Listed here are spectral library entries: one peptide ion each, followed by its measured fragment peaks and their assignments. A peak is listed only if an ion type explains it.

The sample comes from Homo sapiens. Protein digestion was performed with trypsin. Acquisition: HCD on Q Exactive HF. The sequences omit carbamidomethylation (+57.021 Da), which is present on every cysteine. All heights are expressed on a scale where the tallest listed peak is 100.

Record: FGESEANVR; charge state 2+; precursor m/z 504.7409
120.081[100] imm. F
158.092[4] y(1)-NH3
159.077[3] internal-GE-CO
175.119[17] y(1)
177.102[11] a(2)
187.071[6] internal-GE
189.087[2] internal-ES-CO
199.071[3] internal-ES-H2O
205.097[20] b(2)
217.082[4] internal-ES
274.187[2] y(2)
334.140[4] b(3)
388.230[4] y(3)
459.268[15] y(4)
588.310[9] y(5)
675.342[32] y(6)
786.374[3] y(7)-H2O
804.384[15] y(7)
843.395[4] y(8)-H2O
861.406[37] y(8)
Est. probability: 0.99

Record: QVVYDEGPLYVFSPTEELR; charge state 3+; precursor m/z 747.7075
120.081[38] imm. F
136.076[100] imm. Y
155.082[2] internal-GP
175.119[12] y(1)
183.149[5] internal-PL-CO
200.139[14] a(2)
207.113[4] internal-FS-CO
211.144[4] internal-PL
219.149[4] internal-VF-CO
225.124[5] internal-EL-H2O
228.135[9] b(2)
235.108[4] internal-FS
235.145[8] internal-VY-CO
243.134[4] internal-EL
247.144[3] internal-VF
263.139[4] internal-VY
288.203[10] y(2)
310.177[3] b(3)-NH3
327.202[5] b(3)
372.698[15] y(6) 2+
378.165[2] internal-VYD
407.209[2] y(7)-H2O 2+
416.215[3] y(7) 2+
417.246[4] y(3)
457.191[3] internal-PTEE
465.161[3] internal-YDEG
546.292[3] y(4)
587.277[2] b(5)-H2O
605.293[3] b(5)
647.339[7] y(5)
716.326[3] b(6)-H2O
727.364[3] y(6)-NH3
734.336[3] b(6)
744.389[43] y(6)
773.347[8] b(7)-H2O
791.356[21] b(7)
831.421[43] y(7)
960.483[4] y(8)-H2O
973.496[2] a(9)
978.490[67] y(8)
983.482[8] b(9)-H2O
1001.494[18] b(9)
1077.558[22] y(9)
1146.549[4] b(10)-H2O
1164.556[4] b(10)
1240.623[11] y(10)
Est. probability: 0.99

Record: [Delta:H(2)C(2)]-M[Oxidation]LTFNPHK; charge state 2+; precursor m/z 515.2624
120.081[100] imm. F
129.102[55] y(1)-H2O
130.086[28] y(1)-NH3
146.064[31] a(1)
147.113[41] y(1)
174.059[12] b(1)
284.172[16] y(2)
287.141[13] b(2)
381.225[51] y(3)
495.266[12] y(4)
642.333[25] y(5)
743.384[54] y(6)
856.467[19] y(7)
Est. probability: 0.90